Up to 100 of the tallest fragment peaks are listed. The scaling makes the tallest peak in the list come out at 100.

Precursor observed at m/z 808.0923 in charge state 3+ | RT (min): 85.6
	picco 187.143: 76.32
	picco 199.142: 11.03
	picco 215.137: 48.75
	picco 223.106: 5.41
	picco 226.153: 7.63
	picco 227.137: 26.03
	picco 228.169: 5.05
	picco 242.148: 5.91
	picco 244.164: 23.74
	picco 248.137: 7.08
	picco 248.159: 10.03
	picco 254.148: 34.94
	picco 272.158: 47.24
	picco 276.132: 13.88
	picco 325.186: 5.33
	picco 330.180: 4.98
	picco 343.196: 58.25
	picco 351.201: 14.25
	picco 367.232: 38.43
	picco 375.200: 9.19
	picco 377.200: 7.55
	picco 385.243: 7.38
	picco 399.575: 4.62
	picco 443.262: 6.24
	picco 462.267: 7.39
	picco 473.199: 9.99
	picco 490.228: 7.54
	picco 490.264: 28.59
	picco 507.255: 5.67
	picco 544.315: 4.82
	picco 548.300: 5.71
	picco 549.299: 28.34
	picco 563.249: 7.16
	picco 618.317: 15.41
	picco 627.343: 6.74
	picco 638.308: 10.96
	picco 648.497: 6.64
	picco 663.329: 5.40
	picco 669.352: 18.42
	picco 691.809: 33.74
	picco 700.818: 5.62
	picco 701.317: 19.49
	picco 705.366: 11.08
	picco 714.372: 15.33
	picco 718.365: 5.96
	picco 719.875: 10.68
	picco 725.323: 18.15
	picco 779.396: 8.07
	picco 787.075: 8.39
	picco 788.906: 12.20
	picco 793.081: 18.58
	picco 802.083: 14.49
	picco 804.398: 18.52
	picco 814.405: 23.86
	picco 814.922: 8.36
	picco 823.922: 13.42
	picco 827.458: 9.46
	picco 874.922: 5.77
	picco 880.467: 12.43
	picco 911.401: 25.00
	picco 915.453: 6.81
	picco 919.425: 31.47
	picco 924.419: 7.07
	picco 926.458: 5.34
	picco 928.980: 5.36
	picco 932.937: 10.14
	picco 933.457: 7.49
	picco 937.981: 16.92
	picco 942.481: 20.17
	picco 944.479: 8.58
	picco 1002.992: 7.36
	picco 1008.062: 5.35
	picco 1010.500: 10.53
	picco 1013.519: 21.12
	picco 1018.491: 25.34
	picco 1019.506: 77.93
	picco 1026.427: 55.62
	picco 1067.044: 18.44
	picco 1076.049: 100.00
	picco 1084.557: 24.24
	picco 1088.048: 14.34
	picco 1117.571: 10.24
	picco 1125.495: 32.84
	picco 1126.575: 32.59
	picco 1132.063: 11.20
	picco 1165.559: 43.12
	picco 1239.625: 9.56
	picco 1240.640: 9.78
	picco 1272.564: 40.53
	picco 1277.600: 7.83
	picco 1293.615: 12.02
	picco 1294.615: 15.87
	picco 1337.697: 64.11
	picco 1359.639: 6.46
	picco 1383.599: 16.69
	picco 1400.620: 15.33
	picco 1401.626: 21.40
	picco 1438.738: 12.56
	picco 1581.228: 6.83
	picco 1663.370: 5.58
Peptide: (cam)-LTLYDIAHTPGVAADLSHIETK (confidence 65%)
Observed mass: 2421.255 Da
Matched peaks:
m/z 248.16: y2
m/z 377.20: y3
m/z 627.34: y5
m/z 714.37: y6
m/z 827.46: y7
m/z 942.48: y8
m/z 1013.52: y9
m/z 1084.56: y10
m/z 1240.64: y12
m/z 1337.70: y13
m/z 669.35: y13^2
m/z 1438.74: y14
m/z 719.88: y14^2
m/z 823.92: y16^2
m/z 880.47: y17^2
m/z 937.98: y18^2
m/z 1019.51: y19^2
m/z 1076.05: y20^2
m/z 1126.58: y21^2
m/z 272.16: b2
m/z 385.24: b3
m/z 548.30: b4
m/z 663.33: b5
m/z 1239.63: b11
m/z 705.37: b13^2
m/z 1088.05: b20^2
m/z 779.40: y15-H2O^2
m/z 814.92: y16-H2O^2
m/z 928.98: y18-H2O^2
m/z 1010.50: y19-H2O^2
m/z 1067.04: y20-H2O^2
m/z 1117.57: y21-H2O^2
m/z 254.15: b2-H2O
m/z 367.23: b3-H2O
m/z 244.16: a2
m/z 802.08: p-H2O^3
m/z 187.14: internal TL-CO
m/z 215.14: internal TL
m/z 242.15: internal VAA
m/z 325.19: internal PGVA

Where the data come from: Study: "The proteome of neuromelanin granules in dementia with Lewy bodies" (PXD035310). The sample analysed here came from Homo sapiens. Exploratory study of the proteome of neuromelanin granules and the surrounding substantia nigra tissue, isolated by laser microdissection from post-mortem brains of dementia with Lewy bodies cases and healthy controls. Global label-free data-dependent proteomics was validated by targeted parallel reaction monitoring. Digestion enzyme: trypsin. How were the spectra acquired? On Orbitrap Fusion Lumos, using HCD.